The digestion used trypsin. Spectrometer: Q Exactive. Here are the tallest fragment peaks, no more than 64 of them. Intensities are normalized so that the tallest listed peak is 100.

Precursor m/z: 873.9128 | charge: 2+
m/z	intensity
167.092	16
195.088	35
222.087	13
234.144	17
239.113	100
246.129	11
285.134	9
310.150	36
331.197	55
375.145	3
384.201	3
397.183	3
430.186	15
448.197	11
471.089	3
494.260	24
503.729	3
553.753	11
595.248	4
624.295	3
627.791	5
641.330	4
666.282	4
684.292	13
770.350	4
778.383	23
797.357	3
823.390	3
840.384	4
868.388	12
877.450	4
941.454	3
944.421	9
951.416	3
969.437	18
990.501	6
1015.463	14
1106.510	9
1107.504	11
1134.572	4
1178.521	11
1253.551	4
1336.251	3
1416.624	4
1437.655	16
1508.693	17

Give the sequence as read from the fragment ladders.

The precursor is at m/z 873.9128, its charge is 2+, and its neutral mass is 1745.811 Da.

y series, read from the C-terminus, beginning at water plus a proton (19.018):
y2 234.144: +215.126 = possibly K + S (order not shown)
y3 331.197: +97.053 = P
y4 494.260: +163.063 = Y
y5 641.330: +147.070 = F
y6 778.383: +137.053 = H
y7 877.450: +99.067 = V
y9 1134.572: +257.122 = possibly A + W, or E + K (order not shown)
From the last y ion up to MH+: 612.25 = a gap, left open

Reading from the N-terminal end, the b series starts at a proton (1.007):
b2 239.113: +238.106 = possibly H + T (order not shown)
b3 310.150: +71.037 = A
b4 397.183: +87.033 = S
b 684.292: +287.109 = possibly T + W (order not shown)
b 969.437: +285.145 = possibly E + R, or V + W (order not shown)
b 1106.510: +137.073 = H
b 1416.624: +310.114 = possibly F + Y, or M(+15.99) + Y (order not shown)
Between the last b ion and the whole peptide (MH+ - H2O): 312.18 = a gap consistent with R + R

Across the two ladders, b 397.183 to the complement of y 1134.572: 216.07 = possibly D + T, or E + S (order not shown)
Across the two ladders, b 684.292 to the complement of y 1134.572: 71.04 = A
Across the two ladders, b 684.292 to the complement of y 877.450: 186.08 = W

That gives [gap 238.106]AS[gap 216.07]AWVHFYP[gap 215.126]; these steps do not settle the rest.

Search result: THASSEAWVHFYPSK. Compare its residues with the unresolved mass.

The gap of 238.106 is TH, calculated 238.107.
The gap of 216.07 is SE, calculated 216.075.
The gap of 215.126 is SK, calculated 215.127.
Whole peptide: calculated 1745.816 Da, measured 1745.811.

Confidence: confident
Interpreted peaks: 234.144 is y(2)+; 239.113 is b(2)+; 285.134 is internal HF; 310.150 is b(3)+; 331.197 is y(3)+; 384.201 is internal VHF; 397.183 is b(4)+; 448.197 is internal HFY; 494.260 is y(4)+; 553.753 is b(10)++; 595.248 is b(6)-H2O+; 624.295 is y(5)-NH3+; 641.330 is y(5)+; 666.282 is b(7)-H2O+; 684.292 is b(7)+; 778.383 is y(6)+; 823.390 is y(14)++; 877.450 is y(7)+; 951.416 is b(9)-H2O+; 969.437 is b(9)+; 1106.510 is b(10)+; 1107.504 is b(10)+ isotope; 1134.572 is y(9)+; 1253.551 is b(11)+; 1416.624 is b(12)+; 1437.655 is y(12)+; 1508.693 is y(13)+